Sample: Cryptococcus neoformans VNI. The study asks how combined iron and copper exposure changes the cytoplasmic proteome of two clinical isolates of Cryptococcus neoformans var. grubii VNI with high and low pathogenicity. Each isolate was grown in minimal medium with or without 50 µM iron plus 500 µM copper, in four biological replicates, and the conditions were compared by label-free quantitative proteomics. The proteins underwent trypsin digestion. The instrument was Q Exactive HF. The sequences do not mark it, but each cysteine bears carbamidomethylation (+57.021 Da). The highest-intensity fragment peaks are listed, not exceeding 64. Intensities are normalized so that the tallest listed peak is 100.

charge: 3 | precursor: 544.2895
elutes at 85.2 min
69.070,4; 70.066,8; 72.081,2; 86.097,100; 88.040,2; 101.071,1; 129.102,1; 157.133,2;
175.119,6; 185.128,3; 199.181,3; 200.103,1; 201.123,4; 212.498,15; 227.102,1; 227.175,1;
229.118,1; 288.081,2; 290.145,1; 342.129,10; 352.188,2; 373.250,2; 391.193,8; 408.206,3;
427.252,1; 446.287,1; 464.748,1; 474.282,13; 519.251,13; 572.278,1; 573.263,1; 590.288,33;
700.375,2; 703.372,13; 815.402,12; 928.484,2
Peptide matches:
- RFGLPEDIIAQTDR, 99%
Calculated mass: 1629.8475 Da
Precursor error: -0.5 ppm
Matched intensity: 91%
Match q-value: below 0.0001
Order taken from the database: R1-L4, P5-E6
Ions assigned: 70.07 immonium P, 86.10 immonium L/I, 88.04 immonium D, 101.07 immonium Q, 157.13 int(IA-CO), 175.12 y1, 185.13 int(IA), 199.18 int(II-CO), 200.10 int(AQ), 201.12 int(DI-CO), 227.10 int(PE), 227.18 int(II), 229.12 int(DI), 290.15 y2, 342.13 int(PED), 352.19 y6++, 391.19 y3, 408.21 b7++, 446.29 a4, 464.75 b8++, 474.28 b4, 519.25 y4, 572.28 y5-H2O, 573.26 y5-NH3, 590.29 y5, 700.38 b6, 703.37 y6, 815.40 b7, 928.48 b8